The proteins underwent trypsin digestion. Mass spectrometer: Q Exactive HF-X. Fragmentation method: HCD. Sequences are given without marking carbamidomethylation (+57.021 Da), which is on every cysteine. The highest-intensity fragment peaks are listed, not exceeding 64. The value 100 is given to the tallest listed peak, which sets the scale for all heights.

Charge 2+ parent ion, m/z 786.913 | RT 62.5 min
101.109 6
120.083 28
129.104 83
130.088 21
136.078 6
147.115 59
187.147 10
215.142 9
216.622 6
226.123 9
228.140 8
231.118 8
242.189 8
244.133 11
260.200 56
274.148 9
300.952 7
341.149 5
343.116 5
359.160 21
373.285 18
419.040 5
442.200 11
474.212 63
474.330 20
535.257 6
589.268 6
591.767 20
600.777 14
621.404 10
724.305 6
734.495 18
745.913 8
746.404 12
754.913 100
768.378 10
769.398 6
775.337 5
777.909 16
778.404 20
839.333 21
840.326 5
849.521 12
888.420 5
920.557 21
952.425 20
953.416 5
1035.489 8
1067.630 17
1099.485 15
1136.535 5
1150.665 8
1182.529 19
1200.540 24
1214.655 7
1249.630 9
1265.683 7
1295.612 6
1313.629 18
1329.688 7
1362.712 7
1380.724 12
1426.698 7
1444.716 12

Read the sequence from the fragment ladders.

With a charge of 2+, the precursor at m/z 786.913 amounts to 1571.811 Da as a neutral molecule.

y series (read from the C-terminus; start 19.018, water plus a proton):
y1 147.115: +128.097 = K
y2 260.200: +113.085 = L/I
y3 373.285: +113.085 = L/I
y4 474.330: +101.045 = T
y5 621.404: +147.074 = F
y6 734.495: +113.091 = L/I
y7 849.521: +115.026 = D
y8 920.557: +71.036 = A
y9 1067.630: +147.073 = F
y10 1214.655: +147.025 = M(+15.99)
y11 1329.688: +115.033 = D
y12 1444.716: +115.028 = D
From the final y ion to the whole peptide (MH+): 128.10 = K

b series, N-terminal end first, starting from the mass of a proton (1.007):
b2 244.133: +243.126 = maybe D + K, or R + S; order not shown
b3 359.160: +115.027 = D
b ion 724.305: +365.145 = a gap, left open
b ion 839.333: +115.028 = D
b ion 952.425: +113.092 = L/I
b ion 1099.485: +147.060 = F
b ion 1200.540: +101.055 = T
b ion 1313.629: +113.089 = L/I
b ion 1426.698: +113.069 = L/I
From the final b ion to the full peptide (MH+, water subtracted): 128.11 = K

So the match is KDDM(+15.99)FADLFTLLK, and its mass works out to 1571.791 Da. Caveat: nothing in these steps tells L from I.

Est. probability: 0.99
Ion assignments:
mz,ion
147.12,y1
260.20,y2
373.29,y3
474.33,y4
621.40,y5
734.50,y6
849.52,y7
920.56,y8
1067.63,y9
1214.66,y10
1329.69,y11
1444.72,y12
244.13,b2
359.16,b3
724.31,b6
839.33,b7
952.43,b8
1099.49,b9
1200.54,b10
600.78,b10++
1313.63,b11
1426.70,b12
129.10,y1-H2O
130.09,y1-NH3
242.19,y2-H2O
1150.67,y10-CH4SO
1380.72,y12-CH4SO
226.12,b2-H2O
341.15,b3-H2O
442.20,b4-CH4SO
589.27,b5-CH4SO
775.34,b7-CH4SO
888.42,b8-CH4SO
1035.49,b9-CH4SO
1136.54,b10-CH4SO
1182.53,b10-H2O
591.77,b10-H2O++
1249.63,b11-CH4SO
1295.61,b11-H2O
1362.71,b12-CH4SO
101.11,a1
754.91,prec-CH4SO++
777.91,prec-H2O++
778.40,prec-NH3++
187.15,int(TL-CO)
215.14,int(TL)
120.08,imm F